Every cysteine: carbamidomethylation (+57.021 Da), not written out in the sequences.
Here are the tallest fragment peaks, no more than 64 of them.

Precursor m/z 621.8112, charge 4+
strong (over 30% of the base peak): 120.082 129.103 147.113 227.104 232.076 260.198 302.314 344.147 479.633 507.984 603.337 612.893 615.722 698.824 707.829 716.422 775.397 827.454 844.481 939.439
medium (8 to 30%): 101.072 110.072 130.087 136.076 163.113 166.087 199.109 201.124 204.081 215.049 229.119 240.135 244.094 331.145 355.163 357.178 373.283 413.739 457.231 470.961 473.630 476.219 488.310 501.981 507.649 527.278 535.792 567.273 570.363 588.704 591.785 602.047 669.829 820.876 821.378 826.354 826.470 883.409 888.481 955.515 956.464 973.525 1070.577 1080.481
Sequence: ACVVHGSDLKDMTPEQLDDILK (confidence 99%)
PTMs: only the fixed ones | Precursor mass error: +4.9 ppm | Cleavages seen: 15 of 21 | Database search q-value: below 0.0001 | Protein: Sodium/potassium-transporting ATPase subunit alpha-1 (ATP1A1, Q08DA1) | Position in protein: 660-681 | Taxon: Bos taurus | Measured neutral mass: 2483.216 Da
Fragment ions:
101.072: Q immonium
110.072: H immonium
129.103: y1-H2O
130.087: y1-NH3
147.113: y1
199.109: internal TP
201.124: internal DL-CO
204.081: a2
227.104: internal PE
229.119: internal DL
232.076: b2
260.198: y2
331.145: b3
344.147: internal LDD
355.163: internal PEQ
357.178: internal QLD
373.283: y3
413.739: y7-H2O(2+)
457.231: internal LDDI
476.219: internal KDMT
488.310: y4
527.278: y9-NH3(2+)
535.792: y9(2+)
567.273: b5
591.785: b11(2+)
603.337: y5
698.824: b13-H2O(2+)
707.829: b13(2+)
716.422: y6
820.876: b15(2+)
821.378: b15(2+) M+1
826.354: b8
826.470: y7-H2O
827.454: y7-NH3
844.481: y7
939.439: b9
955.515: y8-H2O
973.525: y8
1070.577: y9

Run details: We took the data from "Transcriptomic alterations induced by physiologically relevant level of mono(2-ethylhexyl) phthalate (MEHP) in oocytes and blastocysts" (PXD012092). Biological source: Bos taurus. The study tests whether a physiologically relevant residual level of MEHP (20 nM) during in vitro maturation of bovine oocytes alters the oocytes and the blastocysts derived from them. The oocytes were matured with or without MEHP for 22 h, and a feasibility proteomic comparison was made on pools of 200 mature oocytes per group (control and MEHP). Pooled oocytes lysed in 8 M urea, reduced, alkylated, trypsin digested, desalted on Oasis HLB; nanoAcquity UPLC with a T3 HSS C18 column and a 155 min gradient; Q Exactive HF, DDA Top20. Cleaved with trypsin.